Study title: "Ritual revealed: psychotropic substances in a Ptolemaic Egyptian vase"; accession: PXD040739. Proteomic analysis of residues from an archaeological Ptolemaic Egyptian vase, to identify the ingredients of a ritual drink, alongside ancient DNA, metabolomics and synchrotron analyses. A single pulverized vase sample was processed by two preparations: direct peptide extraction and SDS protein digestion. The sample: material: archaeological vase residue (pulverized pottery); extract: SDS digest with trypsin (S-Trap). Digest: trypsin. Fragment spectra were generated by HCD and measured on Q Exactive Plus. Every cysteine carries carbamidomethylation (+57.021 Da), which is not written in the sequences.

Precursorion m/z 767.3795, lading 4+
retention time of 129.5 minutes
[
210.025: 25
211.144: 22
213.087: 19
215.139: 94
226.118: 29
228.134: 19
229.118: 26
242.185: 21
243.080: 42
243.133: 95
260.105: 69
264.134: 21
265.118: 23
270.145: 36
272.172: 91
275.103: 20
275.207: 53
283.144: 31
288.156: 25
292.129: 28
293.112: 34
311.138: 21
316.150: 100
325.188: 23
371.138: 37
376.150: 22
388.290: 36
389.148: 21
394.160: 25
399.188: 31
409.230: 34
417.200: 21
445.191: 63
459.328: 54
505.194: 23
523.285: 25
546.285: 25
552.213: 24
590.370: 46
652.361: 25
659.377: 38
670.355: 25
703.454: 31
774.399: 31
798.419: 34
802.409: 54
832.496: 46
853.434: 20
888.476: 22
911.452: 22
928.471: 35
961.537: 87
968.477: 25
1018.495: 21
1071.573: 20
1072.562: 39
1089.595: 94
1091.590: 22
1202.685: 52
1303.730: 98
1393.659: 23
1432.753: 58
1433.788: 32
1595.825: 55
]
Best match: TPPAGVFYQGWSATPIAN[Ammonia-loss]GSLGHDIHHPR - very low
Precursor neutral mass: 3065.489 Da
Interpreted peaks:
[
210.025: 25 [?]
211.144: 22 [?]
213.087: 19 [?]
215.139: 94 [?]
226.118: 29 [?]
228.134: 19 [?]
229.118: 26 [?]
242.185: 21 [?]
243.080: 42 [?]
243.133: 95 [?]
260.105: 69 [?]
264.134: 21 [?]
265.118: 23 [?]
270.145: 36 [?]
272.172: 91 [y2]
275.103: 20 [?]
275.207: 53 [?]
283.144: 31 [?]
288.156: 25 [?]
292.129: 28 [?]
293.112: 34 [?]
311.138: 21 [?]
316.150: 100 [?]
325.188: 23 [?]
371.138: 37 [?]
376.150: 22 [?]
388.290: 36 [?]
389.148: 21 [?]
394.160: 25 [?]
399.188: 31 [?]
409.230: 34 [y3]
417.200: 21 [?]
445.191: 63 [?]
459.328: 54 [?]
505.194: 23 [?]
523.285: 25 [b6]
546.285: 25 [y4]
552.213: 24 [?]
590.370: 46 [?]
652.361: 25 [?]
659.377: 38 [y5]
670.355: 25 [b7]
703.454: 31 [?]
774.399: 31 [y6]
798.419: 34 [?]
802.409: 54 [y15(2+)]
832.496: 46 [?]
853.434: 20 [?]
888.476: 22 [?]
911.452: 22 [y7]
928.471: 35 [?]
961.537: 87 [?]
968.477: 25 [y8]
1018.495: 21 [b10]
1071.573: 20 [?]
1072.562: 39 [?]
1089.595: 94 [?]
1091.590: 22 [?]
1202.685: 52 [?]
1303.730: 98 [?]
1393.659: 23 [y13]
1432.753: 58 [?]
1433.788: 32 [?]
1595.825: 55 [?]
]